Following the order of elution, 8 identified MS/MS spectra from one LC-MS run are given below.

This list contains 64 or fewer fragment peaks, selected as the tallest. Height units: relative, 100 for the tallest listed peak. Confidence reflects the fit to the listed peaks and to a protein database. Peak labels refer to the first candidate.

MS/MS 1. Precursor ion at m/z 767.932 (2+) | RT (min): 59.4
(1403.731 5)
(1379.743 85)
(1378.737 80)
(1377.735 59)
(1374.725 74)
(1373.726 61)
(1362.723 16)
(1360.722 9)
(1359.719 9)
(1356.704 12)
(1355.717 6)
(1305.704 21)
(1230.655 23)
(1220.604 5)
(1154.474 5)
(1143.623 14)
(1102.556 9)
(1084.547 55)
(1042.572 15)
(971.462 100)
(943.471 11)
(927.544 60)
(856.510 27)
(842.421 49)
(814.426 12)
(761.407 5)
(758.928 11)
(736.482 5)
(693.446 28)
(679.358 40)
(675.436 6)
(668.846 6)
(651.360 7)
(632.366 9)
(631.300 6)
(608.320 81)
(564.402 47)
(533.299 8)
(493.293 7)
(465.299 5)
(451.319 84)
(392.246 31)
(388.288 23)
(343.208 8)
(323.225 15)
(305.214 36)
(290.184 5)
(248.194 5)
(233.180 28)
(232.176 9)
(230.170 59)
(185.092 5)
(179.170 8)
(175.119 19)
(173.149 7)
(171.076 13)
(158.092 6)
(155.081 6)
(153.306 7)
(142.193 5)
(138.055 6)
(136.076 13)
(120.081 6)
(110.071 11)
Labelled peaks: 451.319 -> y1, 564.402 -> y2, 693.446 -> y3, 856.510 -> y4, 927.544 -> y5, 1042.572 -> y6, 1143.623 -> y7, 392.246 -> b1, 493.293 -> b2, 608.320 -> b3, 679.358 -> b4, 842.421 -> b5, 971.462 -> b6, 1084.547 -> b7, 675.436 -> y3-H2O, 465.299 -> a2, 651.360 -> a4, 814.426 -> a5, 943.471 -> a6, 758.928 -> precursor-H2O++, 136.076 -> imm(Y), 305.214 -> intact tag
Peptide: (tmtpro)-STDAYELK(tmtpro)
Certainty: confident, 99%
Monoisotopic mass: 1533.8536 Da | Backbone bonds with an ion: 7 of 7

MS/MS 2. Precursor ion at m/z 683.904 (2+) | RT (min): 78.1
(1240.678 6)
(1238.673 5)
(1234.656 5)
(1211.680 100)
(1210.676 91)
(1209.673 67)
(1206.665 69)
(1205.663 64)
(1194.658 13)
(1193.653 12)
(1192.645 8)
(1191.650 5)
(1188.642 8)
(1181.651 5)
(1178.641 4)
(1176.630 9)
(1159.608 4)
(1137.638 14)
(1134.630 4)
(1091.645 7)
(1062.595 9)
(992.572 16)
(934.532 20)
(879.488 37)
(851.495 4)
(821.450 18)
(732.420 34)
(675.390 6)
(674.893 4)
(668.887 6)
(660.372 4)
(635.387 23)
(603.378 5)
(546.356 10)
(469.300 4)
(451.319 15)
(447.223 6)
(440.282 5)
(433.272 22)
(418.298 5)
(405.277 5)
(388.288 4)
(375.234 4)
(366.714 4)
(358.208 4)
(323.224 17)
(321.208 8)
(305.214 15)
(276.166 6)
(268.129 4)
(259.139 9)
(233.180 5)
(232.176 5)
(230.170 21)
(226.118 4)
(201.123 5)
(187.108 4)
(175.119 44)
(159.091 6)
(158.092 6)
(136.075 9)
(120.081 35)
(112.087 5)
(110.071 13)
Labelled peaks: 175.119 -> y1, 276.166 -> y2, 375.234 -> y3, 635.387 -> y5, 821.450 -> y7, 934.532 -> y8, 433.272 -> b1, 546.356 -> b2, 603.378 -> b3, 732.420 -> b4, 879.488 -> b5, 992.572 -> b6, 1091.645 -> b7, 158.092 -> y1-NH3, 259.139 -> y2-NH3, 358.208 -> y3-NH3, 405.277 -> a1, 851.495 -> a5, 674.893 -> precursor-H2O++, 675.390 -> precursor-NH3++, 447.223 -> internal IGEF, 112.087 -> imm(R-NH3), 120.081 -> imm(F), 305.214 -> intact tag
Peptide: (tmtpro)-QIGEFIVTR
Certainty: confident, 99%
Monoisotopic mass: 1365.7941 Da | Backbone bonds with an ion: 8 of 8 | Protein: Tumor necrosis factor ligand superfamily member 12 (TNFSF12, O43508)

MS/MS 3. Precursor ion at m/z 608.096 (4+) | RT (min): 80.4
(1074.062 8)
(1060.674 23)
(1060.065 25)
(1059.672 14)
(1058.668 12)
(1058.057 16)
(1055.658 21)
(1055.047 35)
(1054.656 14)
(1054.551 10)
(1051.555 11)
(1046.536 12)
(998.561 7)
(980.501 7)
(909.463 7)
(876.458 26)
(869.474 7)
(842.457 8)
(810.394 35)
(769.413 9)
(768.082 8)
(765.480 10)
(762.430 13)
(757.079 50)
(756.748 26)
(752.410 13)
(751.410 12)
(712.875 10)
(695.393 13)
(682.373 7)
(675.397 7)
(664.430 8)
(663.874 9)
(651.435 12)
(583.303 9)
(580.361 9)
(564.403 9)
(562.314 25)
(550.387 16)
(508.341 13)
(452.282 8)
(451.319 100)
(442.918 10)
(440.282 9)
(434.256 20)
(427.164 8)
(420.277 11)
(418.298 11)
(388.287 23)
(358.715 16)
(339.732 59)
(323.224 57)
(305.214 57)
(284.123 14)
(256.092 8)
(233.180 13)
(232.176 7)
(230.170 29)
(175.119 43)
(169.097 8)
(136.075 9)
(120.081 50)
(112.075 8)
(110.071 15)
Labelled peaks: 175.119 -> y1, 339.732 -> y3++, 663.874 -> y8++, 442.918 -> y8+++, 998.561 -> y14++, 434.256 -> b1, 562.314 -> b2, 675.397 -> b3, 762.430 -> b4, 876.458 -> b12++, 712.875 -> y9-NH3++, 769.413 -> y10-NH3++, 869.474 -> y12-NH3++, 695.393 -> b9-NH3++, 120.081 -> imm(F), 305.214 -> intact tag
Peptide: (tmtpro)-EQLSLLDRFTEDAK(tmtpro)R
Certainty: confident, 98%
Monoisotopic mass: 2428.3571 Da | Backbone bonds with an ion: 7 of 14 | Protein: Alpha-1-antichymotrypsin (SERPINA3, P01011)

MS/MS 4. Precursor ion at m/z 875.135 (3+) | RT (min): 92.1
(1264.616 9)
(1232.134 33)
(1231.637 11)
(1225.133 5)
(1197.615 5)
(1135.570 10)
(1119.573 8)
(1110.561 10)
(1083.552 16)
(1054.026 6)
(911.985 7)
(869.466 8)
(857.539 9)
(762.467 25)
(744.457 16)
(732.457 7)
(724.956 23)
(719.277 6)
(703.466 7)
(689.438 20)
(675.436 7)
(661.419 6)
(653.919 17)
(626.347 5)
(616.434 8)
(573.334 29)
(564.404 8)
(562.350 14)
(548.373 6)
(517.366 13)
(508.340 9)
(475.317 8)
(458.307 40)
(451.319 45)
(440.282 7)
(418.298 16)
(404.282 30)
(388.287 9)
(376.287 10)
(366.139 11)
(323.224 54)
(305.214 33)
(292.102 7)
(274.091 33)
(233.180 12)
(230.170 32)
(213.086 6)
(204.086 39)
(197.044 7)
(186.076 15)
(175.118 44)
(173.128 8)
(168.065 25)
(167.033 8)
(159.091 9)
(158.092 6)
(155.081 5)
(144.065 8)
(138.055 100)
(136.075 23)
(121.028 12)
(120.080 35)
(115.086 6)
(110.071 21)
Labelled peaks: 175.118 -> y1, 458.307 -> y4, 573.334 -> y5, 1135.570 -> y10, 1264.616 -> y11, 1054.026 -> y20++, 1110.561 -> y21++, 404.282 -> b1, 517.366 -> b2, 616.434 -> b3, 703.466 -> b4, 911.985 -> b15++, 1083.552 -> b18++, 158.092 -> y1-NH3, 376.287 -> a1, 869.466 -> precursor-NH3+++, 136.075 -> imm(Y), 305.214 -> intact tag
Peptide: (tmtpro)-VLVSLSAGGRDEGNYLDDALVR
Certainty: fairly confident, 90%
Monoisotopic mass: 2622.3938 Da | Backbone bonds with an ion: 10 of 21 | Protein: Annexin A4 (ANXA4, P09525)

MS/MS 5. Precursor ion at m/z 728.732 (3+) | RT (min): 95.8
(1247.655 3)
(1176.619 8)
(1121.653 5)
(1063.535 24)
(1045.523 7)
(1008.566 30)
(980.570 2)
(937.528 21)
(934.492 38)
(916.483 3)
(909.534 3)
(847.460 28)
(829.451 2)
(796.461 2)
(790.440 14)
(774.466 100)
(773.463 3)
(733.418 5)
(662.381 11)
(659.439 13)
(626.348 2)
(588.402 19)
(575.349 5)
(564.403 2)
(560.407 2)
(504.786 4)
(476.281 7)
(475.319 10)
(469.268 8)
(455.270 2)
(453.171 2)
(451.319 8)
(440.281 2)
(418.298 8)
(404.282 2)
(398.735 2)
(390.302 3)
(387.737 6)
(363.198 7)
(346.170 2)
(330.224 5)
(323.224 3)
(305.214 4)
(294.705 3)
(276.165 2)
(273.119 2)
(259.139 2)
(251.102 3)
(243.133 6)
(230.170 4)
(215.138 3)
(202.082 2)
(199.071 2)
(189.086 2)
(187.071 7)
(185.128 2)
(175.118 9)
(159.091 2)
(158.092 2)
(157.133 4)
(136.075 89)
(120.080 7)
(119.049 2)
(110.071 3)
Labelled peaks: 175.118 -> y1, 276.165 -> y2, 363.198 -> y3, 476.281 -> y4, 575.349 -> y5, 662.381 -> y6, 733.418 -> y7, 790.440 -> y8, 847.460 -> y9, 934.492 -> y10, 1063.535 -> y11, 1176.619 -> y12, 1247.655 -> y13, 418.298 -> b1, 475.319 -> b2, 588.402 -> b3, 659.439 -> b4, 774.466 -> b5, 937.528 -> b6, 1008.566 -> b7, 1121.653 -> b8, 158.092 -> y1-NH3, 259.139 -> y2-NH3, 346.170 -> y3-NH3, 829.451 -> y9-H2O, 916.483 -> y10-H2O, 1045.523 -> y11-H2O, 390.302 -> a1, 560.407 -> a3, 909.534 -> a6, 980.570 -> a7, 157.133 -> internal LA-CO, 185.128 -> internal LA, 187.071 -> internal AD, 189.086 -> internal ST, 202.082 -> internal SGG, 215.138 -> internal LE-CO, 243.133 -> internal LE, 273.119 -> internal SGGA, 136.075 -> imm(Y), 305.214 -> intact tag
Peptide: (tmtpro)-IGLADYALESGGASVISTR
Certainty: confident, 99%
Monoisotopic mass: 2183.1759 Da | Backbone bonds with an ion: 18 of 18 | Protein: SUN domain-containing protein 2 (SUN2, Q9UH99)

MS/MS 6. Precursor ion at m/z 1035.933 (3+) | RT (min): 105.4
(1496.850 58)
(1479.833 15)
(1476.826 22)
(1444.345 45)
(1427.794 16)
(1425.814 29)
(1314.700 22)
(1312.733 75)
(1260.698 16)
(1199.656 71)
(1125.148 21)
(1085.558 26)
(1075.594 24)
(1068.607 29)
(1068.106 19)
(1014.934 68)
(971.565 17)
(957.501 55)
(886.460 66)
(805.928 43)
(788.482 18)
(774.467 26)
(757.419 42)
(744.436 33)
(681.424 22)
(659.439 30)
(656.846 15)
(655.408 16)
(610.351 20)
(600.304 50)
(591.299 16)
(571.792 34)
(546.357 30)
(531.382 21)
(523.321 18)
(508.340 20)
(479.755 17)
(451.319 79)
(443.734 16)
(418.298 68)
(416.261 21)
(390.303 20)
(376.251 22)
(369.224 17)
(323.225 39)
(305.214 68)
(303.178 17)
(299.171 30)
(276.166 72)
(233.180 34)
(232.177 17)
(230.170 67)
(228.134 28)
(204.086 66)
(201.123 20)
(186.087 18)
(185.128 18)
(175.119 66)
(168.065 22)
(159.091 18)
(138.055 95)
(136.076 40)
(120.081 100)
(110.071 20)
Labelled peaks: 451.319 -> y1, 418.298 -> b1, 546.357 -> b2, 659.439 -> b3, 788.482 -> b4, 1260.698 -> b8, 1068.106 -> b13++, 681.424 -> y3-CH4SO, 1314.700 -> b9-NH3, 1427.794 -> b10-NH3, 390.303 -> a1, 120.081 -> imm(F), 305.214 -> intact tag, 1068.607 -> b13++ M+1
Peptide: (tmtpro)-LQLETEIEALK(tmtpro)EELLFM(ox)K(tmtpro)
Certainty: fairly confident, 90%
Monoisotopic mass: 3104.7865 Da | Backbone bonds with an ion: 7 of 17 | Protein: Keratin, type I cytoskeletal 18 (KRT18, P05783)

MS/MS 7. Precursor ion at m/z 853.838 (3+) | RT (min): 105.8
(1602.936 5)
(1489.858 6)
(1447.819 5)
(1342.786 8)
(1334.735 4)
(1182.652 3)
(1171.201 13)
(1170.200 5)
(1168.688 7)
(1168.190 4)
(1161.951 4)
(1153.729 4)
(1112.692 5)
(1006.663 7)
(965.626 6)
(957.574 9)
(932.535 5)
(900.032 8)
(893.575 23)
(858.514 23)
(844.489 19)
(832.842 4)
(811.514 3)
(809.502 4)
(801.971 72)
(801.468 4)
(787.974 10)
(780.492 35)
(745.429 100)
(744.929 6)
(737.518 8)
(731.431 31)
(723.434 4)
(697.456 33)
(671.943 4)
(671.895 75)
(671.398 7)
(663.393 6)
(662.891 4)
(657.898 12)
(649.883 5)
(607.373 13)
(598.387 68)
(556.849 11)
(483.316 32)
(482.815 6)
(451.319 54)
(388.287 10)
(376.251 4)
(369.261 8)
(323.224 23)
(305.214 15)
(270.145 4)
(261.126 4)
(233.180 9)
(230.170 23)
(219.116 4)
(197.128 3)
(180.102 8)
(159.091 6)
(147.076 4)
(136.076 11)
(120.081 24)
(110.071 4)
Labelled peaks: 451.319 -> y1, 598.387 -> y2, 697.456 -> y3, 844.489 -> y4, 957.574 -> y5, 1447.819 -> y9, 737.518 -> b1, 369.261 -> b1++, 965.626 -> b3, 483.316 -> b3++, 1112.692 -> b4, 556.849 -> b4++, 607.373 -> b5++, 1342.786 -> b6, 671.895 -> b6++, 1489.858 -> b7, 745.429 -> b7++, 1602.936 -> b8, 801.971 -> b8++, 858.514 -> b9++, 780.492 -> y4-CH4SO, 893.575 -> y5-CH4SO, 1006.663 -> y6-CH4SO, 1153.729 -> y7-CH4SO, 662.891 -> b6-H2O++, 261.126 -> internal LM(ox), 120.081 -> imm(F), 305.214 -> intact tag, 663.393 -> b6-H2O++ M+1
Peptide: (tmtpro)-K(tmtpro)IDFTEFLLM(ox)VFK(tmtpro)
Certainty: confident, 99%
Monoisotopic mass: 2558.5004 Da | Backbone bonds with an ion: 11 of 12 | Protein: Filaggrin (FLG, P20930)

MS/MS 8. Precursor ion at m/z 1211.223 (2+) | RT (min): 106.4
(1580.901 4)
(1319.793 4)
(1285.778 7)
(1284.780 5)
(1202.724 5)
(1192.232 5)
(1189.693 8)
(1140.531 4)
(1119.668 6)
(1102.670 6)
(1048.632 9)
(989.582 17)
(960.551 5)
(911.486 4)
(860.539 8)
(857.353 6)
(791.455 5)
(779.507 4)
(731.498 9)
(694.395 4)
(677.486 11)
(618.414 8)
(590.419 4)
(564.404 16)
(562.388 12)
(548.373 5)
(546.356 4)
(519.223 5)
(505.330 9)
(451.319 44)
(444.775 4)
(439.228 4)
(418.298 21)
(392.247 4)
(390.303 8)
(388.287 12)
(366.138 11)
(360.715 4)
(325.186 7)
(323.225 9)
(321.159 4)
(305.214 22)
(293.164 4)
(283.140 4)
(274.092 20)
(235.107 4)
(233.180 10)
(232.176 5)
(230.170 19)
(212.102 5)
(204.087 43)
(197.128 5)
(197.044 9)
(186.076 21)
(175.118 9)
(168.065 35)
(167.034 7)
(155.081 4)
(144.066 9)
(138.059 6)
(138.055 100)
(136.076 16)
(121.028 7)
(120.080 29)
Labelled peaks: 451.319 -> y1, 564.404 -> y2, 677.486 -> y3, 1048.632 -> y6, 1119.668 -> y7, 1319.793 -> y9, 418.298 -> b1, 505.330 -> b2, 618.414 -> b3, 731.498 -> b4, 860.539 -> b5, 989.582 -> b6, 1102.670 -> b7, 1189.693 -> b8, 1284.780 -> b9-H2O, 390.303 -> a1, 590.419 -> a3, 305.214 -> intact tag, 1285.778 -> b9-H2O M+1
Peptide: (tmtpro)-LSLLEELSLAENQLLK(tmtpro)
Certainty: confident, 99%
Monoisotopic mass: 2420.4387 Da | Backbone bonds with an ion: 13 of 15 | Protein: Mimecan (OGN, P20774)

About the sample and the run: The sample was obtained from Homo sapiens. Peptides were generated by digestion with trypsin. Instrument: Orbitrap Exploris 480 (fragmentation by HCD).